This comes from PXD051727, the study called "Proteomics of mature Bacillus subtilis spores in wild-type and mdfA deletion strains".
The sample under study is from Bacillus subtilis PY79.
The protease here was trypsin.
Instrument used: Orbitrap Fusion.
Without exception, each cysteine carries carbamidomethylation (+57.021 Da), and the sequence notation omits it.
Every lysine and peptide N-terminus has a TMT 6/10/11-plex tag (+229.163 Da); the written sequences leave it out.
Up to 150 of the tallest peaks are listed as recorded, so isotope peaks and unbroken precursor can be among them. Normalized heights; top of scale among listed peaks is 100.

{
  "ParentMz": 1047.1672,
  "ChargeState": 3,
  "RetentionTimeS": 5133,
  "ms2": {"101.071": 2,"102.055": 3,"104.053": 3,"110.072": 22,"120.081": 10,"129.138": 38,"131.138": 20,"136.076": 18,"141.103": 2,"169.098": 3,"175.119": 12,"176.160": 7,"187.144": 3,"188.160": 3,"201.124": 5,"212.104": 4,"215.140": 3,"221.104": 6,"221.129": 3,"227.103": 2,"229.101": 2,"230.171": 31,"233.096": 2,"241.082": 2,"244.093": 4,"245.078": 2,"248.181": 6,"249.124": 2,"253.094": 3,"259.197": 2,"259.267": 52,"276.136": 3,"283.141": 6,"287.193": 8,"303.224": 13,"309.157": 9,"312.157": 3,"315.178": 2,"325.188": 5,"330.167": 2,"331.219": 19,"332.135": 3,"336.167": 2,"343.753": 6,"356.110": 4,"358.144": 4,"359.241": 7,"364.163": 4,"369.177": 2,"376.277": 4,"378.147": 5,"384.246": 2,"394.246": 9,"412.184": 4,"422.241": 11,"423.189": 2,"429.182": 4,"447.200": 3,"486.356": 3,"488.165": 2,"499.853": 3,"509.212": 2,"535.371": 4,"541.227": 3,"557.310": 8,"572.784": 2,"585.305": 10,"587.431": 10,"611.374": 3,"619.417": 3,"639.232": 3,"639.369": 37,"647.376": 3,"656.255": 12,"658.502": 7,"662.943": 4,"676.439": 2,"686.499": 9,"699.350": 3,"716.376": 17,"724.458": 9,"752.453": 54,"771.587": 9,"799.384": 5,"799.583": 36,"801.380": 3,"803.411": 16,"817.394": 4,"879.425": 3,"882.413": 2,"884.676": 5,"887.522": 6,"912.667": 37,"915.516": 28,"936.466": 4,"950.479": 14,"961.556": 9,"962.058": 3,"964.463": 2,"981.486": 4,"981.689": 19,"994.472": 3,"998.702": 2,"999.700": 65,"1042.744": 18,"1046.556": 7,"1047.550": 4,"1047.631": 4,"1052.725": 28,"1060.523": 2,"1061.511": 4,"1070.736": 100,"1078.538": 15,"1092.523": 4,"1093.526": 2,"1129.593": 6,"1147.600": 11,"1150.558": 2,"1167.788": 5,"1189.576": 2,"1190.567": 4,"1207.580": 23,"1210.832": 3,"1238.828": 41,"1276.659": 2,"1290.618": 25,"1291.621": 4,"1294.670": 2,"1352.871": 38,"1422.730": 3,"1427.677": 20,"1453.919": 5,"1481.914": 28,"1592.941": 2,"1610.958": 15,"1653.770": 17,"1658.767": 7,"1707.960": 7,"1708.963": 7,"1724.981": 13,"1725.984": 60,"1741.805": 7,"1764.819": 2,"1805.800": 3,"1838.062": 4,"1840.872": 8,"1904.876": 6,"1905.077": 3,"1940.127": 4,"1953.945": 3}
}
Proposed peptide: TPPNLYMTFQPEHM(ox)EQFSPMEALR (firm, 99%)
Modifications: oxidation on M14
Calculated monoisotopic mass: 3138.4816 Da
Mass error: -0.6 ppm
Share of listed intensity explained: 38%
Cleavages seen: 14 of 23
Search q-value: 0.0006
Protein match: Protein CotJA (cotJA, Q45536)
Residues: 33-56
Organism: Bacillus subtilis
Order taken from the database: P2-N4, M7-T8, P11-M14, P19-E21, A22-L23
Peak assignments: {"175.12": "y1", "359.24": "y3", "716.38": "y6", "803.41": "y7", "950.48": "y8", "1078.54": "y9", "1207.58": "y10", "331.22": "b1", "639.37": "b4", "752.45": "b5", "915.52": "b6", "1147.60": "b8", "1294.67": "b9", "1422.73": "b10", "699.35": "y6-NH3", "1060.52": "y9-H2O", "1061.51": "y9-NH3", "1189.58": "y10-H2O", "1290.62": "y11-CH4SO", "1427.68": "y12-CH4SO", "1653.77": "y14-CH4SO", "1129.59": "b8-H2O", "1276.66": "b9-H2O", "303.22": "a1", "611.37": "a4", "724.46": "a5", "887.52": "a6", "309.16": "internal PPN", "325.19": "internal PNL", "358.14": "internal PME", "364.16": "internal PEH", "422.24": "internal PPNL", "429.18": "internal PMEA", "585.31": "internal PPNLY", "101.07": "Imm-Q", "102.06": "Imm-E", "104.05": "Imm-M", "110.07": "Imm-H", "120.08": "Imm-F", "136.08": "Imm-Y", "230.17": "intact tag", "129.14": "tag reporter", "131.14": "tag reporter", "1291.62": "y11-CH4SO 13C"}